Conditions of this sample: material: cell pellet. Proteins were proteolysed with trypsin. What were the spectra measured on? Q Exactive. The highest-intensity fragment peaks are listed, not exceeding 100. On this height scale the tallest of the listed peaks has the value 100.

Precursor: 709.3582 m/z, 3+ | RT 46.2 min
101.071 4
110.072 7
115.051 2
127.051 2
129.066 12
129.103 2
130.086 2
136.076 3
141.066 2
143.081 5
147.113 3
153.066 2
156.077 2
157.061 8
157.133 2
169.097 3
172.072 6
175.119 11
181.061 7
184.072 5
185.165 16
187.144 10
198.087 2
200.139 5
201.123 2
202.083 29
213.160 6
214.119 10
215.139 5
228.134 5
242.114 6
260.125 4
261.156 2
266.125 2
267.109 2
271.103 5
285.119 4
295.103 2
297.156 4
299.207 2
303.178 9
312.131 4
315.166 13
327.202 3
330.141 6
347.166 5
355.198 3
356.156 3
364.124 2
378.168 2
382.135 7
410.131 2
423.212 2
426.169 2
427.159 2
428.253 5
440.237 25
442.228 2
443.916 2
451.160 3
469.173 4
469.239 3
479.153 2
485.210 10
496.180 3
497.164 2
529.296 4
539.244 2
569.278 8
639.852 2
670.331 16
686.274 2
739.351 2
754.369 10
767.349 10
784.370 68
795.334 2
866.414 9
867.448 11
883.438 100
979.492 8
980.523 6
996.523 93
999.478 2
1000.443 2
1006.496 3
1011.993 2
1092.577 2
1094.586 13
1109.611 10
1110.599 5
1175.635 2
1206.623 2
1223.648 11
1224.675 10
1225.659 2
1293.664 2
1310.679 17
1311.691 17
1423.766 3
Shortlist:
  AGNSNSATLSNIIVNTEHQR | very strong, 99%
Theoretical neutral mass: 2125.0512 Da
Precursor mass error: +0.7 ppm
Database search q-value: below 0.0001
From protein: OmpA family protein (TPHV1_20129, A0A0B7GVL3)
Location: 557-576
Precursor neutral mass: 2125.053 Da
Identified fragments:
  175.119 y1
  303.178 y2
  440.237 y3
  569.278 y4
  670.331 y5
  784.370 y6
  883.438 y7
  442.228 y7²⁺
  996.523 y8
  1109.611 y9
  1223.648 y10
  1310.679 y11
  1423.766 y12
  129.066 b2
  330.141 b4
  423.212 y3-NH3
  767.349 y6-NH3
  866.414 y7-NH3
  979.492 y8-NH3
  1092.577 y9-NH3
  1206.623 y10-NH3
  1293.664 y11-NH3
  312.131 b4-H2O
  426.169 b5-H2O
  427.159 b5-NH3
  686.274 b8-NH3
  1000.443 b11-NH3
  101.071 a2
  172.072 int GN
  184.072 int NS-H2O
  185.165 int IV-CO
  187.144 int TL-CO
  200.139 int NI-CO
  201.123 int LS
  202.083 int NS
  213.160 int IV
  214.119 int VN
  215.139 int TL
  228.134 int NI
  242.114 int SAT-H2O
  260.125 int SAT
  266.125 int HQ
  267.109 int EH
  297.156 int LSN-H2O
  315.166 int LSN
  327.202 int IVN
  428.253 int LSNI
  110.072 imm(H)
  1311.691 y11 isotope